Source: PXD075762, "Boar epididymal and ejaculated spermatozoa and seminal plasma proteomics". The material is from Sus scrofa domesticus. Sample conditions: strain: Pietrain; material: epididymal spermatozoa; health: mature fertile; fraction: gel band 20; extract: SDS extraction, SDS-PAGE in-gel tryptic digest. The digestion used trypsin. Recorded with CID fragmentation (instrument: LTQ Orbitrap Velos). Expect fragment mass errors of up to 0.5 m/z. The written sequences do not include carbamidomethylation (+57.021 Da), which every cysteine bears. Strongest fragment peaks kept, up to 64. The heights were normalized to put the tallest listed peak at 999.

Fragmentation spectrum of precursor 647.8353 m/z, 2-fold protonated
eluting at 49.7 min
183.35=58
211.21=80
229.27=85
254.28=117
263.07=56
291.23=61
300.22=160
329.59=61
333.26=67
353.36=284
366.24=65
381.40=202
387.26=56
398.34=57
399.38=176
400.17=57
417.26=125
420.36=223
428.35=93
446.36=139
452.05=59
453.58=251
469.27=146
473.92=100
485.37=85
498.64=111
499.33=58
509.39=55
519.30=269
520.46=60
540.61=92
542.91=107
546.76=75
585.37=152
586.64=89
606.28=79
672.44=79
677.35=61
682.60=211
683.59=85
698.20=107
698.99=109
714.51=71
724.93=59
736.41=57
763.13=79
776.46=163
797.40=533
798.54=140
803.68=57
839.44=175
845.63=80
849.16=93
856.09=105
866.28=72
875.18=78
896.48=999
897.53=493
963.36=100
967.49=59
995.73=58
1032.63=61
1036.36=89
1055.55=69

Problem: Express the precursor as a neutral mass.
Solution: Subtract 1.00728 from the m/z and multiply the result by 2: 1293.656 Da.

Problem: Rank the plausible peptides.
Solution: EVAVVDYVSSAR
Match probability: 99%

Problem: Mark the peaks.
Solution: 211.21 is b2-H2O, 229.27 is b2, 300.22 is b3, 333.26 is y3, 381.40 is b4-H2O, 399.38 is b4, 420.36 is y4, 498.64 is y9 2+ or b5, 519.30 is y5, 520.46 is y5 isotope, 682.60 is y6, 683.59 is y6 isotope, 776.46 is b7, 797.40 is y7, 798.54 is y7 isotope, 896.48 is y8, 897.53 is y8 isotope, 995.73 is y9

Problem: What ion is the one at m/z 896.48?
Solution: It is y8 at m/z 896.48: the last 8 residues (VDYVSSAR), charge 1+.

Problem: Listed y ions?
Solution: y3, y4, y5, y6, y7, y8 and y9.

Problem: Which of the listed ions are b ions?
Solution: b2, b3, b4 and b7.